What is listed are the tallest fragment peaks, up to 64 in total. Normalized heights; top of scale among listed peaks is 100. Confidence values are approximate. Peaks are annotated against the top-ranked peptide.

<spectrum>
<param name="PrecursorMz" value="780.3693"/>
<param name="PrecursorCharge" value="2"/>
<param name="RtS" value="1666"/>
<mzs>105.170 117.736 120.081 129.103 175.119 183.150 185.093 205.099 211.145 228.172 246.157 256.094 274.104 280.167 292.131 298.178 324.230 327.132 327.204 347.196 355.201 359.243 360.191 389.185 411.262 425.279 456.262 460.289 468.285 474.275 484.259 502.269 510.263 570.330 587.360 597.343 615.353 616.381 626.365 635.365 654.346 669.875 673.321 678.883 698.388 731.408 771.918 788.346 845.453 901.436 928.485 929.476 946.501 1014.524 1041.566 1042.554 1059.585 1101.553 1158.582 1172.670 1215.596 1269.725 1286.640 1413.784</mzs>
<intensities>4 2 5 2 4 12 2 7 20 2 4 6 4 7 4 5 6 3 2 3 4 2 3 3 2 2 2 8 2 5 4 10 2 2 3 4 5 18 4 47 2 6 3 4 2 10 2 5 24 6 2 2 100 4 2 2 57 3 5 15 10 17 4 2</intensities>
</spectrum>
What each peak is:
y11: 1215.596
b3-H2O: 256.094
y7: 901.436
y10: 1158.582
y6: 788.346
b3: 274.104
y12: 1286.640
y8: 1014.524
y9: 1101.553
b4-H2O: 327.132
y3: 347.196
y5: 673.321
y4: 510.263
y1-H2O: 129.103
Proposed peptides: {"DGTAGGSLIDYYAEK": "90%"}
Modifications: none
Elemental formula: C68H102N16O26
Calculated mass: 1558.7151 Da
Precursor mass error: +5.7 ppm
Backbone bonds with an ion: 10 of 14
Protein match: NADH oxidase (DEACI_1308, A0A8S0W3M4)
Protein positions: 32-46
Protein's organism: Acididesulfobacillus acetoxydans
Neutral mass: 1558.724 Da
Looks chimeric with: FGSPLITNDGVTIAR (2+, m/z 780.93): y1 175.119, b2 205.099, y2 246.157, b3 292.131, y3 359.243, b4 389.185, y4 460.289, b5 502.269, b6 615.353, y6 616.381, y7 731.408, y8 845.453, y9 946.501, y10 1059.585, y11 1172.670, y12 1269.725, y14 1413.784

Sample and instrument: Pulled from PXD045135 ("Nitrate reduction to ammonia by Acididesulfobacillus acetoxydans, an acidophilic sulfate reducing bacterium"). The specimen is from Acididesulfobacillus acetoxydans. Recorded for this sample: strain: DSM 29876; material: cells; medium: anoxic basal medium with glycerol and yeast extract; time: mid-exponential phase; treatment: nitrate as electron acceptor (20 mM nitrate). The protease here was trypsin. Setup: Orbitrap Exploris 480, HCD.